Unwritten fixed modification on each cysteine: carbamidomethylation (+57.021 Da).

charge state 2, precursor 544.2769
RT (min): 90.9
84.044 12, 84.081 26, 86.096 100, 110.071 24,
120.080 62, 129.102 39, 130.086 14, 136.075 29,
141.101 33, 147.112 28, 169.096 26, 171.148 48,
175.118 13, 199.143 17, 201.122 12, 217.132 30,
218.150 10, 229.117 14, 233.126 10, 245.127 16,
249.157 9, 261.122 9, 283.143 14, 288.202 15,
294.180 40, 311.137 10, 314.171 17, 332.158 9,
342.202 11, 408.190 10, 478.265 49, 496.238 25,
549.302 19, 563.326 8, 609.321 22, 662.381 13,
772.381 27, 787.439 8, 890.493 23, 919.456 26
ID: APFYISDFK
Certainty: near certain
Chemical formula: C54H74N10O14 | Error: +0.6 ppm | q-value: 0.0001 | Protein's organism: Mytilus edulis | Observed mass: 1086.539 Da | Order not fixed by the main ion series: A1-P2, S6-D7
Matched peaks:
- y1, 147.112
- y2, 294.180
- y4, 496.238
- y5, 609.321
- y6, 772.381
- y7, 919.456
- b2, 169.096
- y1-H2O, 129.102
- y1-NH3, 130.086
- a2, 141.101
- IS internal, 201.122
- PF-CO internal, 217.132
- PF internal, 245.127
- FY-CO internal, 283.143
- FY internal, 311.137
- PFY internal, 408.190
- immonium K-NH3, 84.081
- immonium L/I, 86.096
- immonium F, 120.080
- immonium Y, 136.075
Apparently also in the isolation window: VVDLLAPYAK, 2+, precursor 544.82. Ions: b2 199.143, y2 218.150, b3 314.171, y4 478.265, y5 549.302, y6 662.381, y8 890.493

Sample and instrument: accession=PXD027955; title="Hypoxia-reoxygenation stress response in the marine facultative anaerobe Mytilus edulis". The analysed material came from Mytilus edulis. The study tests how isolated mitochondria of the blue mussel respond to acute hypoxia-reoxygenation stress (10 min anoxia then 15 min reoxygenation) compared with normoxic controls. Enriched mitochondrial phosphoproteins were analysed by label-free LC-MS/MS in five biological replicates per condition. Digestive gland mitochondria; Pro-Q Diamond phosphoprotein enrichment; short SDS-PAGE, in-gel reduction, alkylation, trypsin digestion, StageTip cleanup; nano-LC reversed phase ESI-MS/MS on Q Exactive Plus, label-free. The sample: material: digestive gland mitochondria; extract: phosphoprotein enrichment; treatment: hypoxia-reoxygenation (10 min anoxia, 15 min reoxygenation). Digest: trypsin.